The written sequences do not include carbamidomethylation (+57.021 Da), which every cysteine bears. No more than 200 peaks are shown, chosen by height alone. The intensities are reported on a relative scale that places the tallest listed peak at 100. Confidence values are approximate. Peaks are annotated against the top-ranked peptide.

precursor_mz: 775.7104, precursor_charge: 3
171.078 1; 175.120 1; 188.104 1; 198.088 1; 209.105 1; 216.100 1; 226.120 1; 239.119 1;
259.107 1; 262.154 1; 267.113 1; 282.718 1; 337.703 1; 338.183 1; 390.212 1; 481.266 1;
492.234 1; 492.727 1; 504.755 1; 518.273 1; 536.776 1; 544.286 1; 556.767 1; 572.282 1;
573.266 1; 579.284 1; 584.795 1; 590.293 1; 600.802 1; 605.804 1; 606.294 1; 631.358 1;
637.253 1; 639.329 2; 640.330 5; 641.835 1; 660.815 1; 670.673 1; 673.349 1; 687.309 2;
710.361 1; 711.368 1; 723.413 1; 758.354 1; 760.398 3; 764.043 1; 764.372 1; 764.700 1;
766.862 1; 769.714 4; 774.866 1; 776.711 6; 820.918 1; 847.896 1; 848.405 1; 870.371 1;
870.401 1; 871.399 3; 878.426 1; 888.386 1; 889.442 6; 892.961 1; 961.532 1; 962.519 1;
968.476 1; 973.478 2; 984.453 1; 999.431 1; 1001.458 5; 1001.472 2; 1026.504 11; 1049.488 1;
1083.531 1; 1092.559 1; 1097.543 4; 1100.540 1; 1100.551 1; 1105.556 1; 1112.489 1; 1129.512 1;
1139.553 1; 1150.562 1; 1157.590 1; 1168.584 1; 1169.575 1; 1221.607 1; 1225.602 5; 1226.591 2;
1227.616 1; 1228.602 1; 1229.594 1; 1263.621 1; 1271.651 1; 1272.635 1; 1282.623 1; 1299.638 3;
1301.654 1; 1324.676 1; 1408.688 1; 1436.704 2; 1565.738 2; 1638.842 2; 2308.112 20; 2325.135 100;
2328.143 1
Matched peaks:
| m/z | ion |
|---|---|
| 175.12 | y1 |
| 188.10 | a2 |
| 198.09 | b2-H2O |
| 216.10 | b2 |
| 262.15 | y2 |
| 390.21 | y3 |
| 492.23 | b9-H2O 2+ |
| 492.73 | b9-NH3 2+ |
| 504.76 | y8-H2O 2+ |
| 518.27 | y4 |
| 544.29 | a5 |
| 572.28 | b5 |
| 579.28 | b11 2+ |
| 584.80 | y10 2+ |
| 605.80 | b12-H2O 2+ |
| 606.29 | b12-NH3 2+ |
| 631.36 | y5 |
| 687.31 | b6 |
| 760.40 | y6 |
| 769.71 | parent-H2O 3+ |
| 847.90 | b16 2+ |
| 848.41 | b16 2+ M+1 |
| 870.37 | b8-H2O |
| 888.39 | b8 |
| 889.44 | y7 |
| 968.48 | b18 2+ |
| 973.48 | a9 |
| 984.45 | b9-NH3 |
| 1001.46 | b9 |
| 1026.50 | y8 |
| 1083.53 | b10-NH3 |
| 1097.54 | y9 |
| 1100.55 | b10 |
| 1139.55 | b11-H2O |
| 1150.56 | y10-H2O |
| 1168.58 | y10 |
| 1225.60 | y11 |
| 1228.60 | b12 |
| 1271.65 | a13 |
| 1282.62 | b13-NH3 |
| 1299.64 | b13 |
| 1324.68 | y12 |
| 1436.70 | b14 |
| 1565.74 | b15 |
| 1638.84 | y15 |
| 2325.14 | parent |
Proposed peptides:
* QSAERN(+0.98)SNLVGAAHEELQQSR (confidence 25%)
* Q(+0.98)SAERNSNLVGAAHEELQQSR (confidence 15%)
These differ only in where the modification sits.

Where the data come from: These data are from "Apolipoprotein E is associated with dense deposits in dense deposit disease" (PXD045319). Material from Homo sapiens was analysed. Sample details: material: laser-microdissected glomeruli (FFPE kidney biopsy); clinical group: C3 glomerulonephritis. Protein cleavage by trypsin.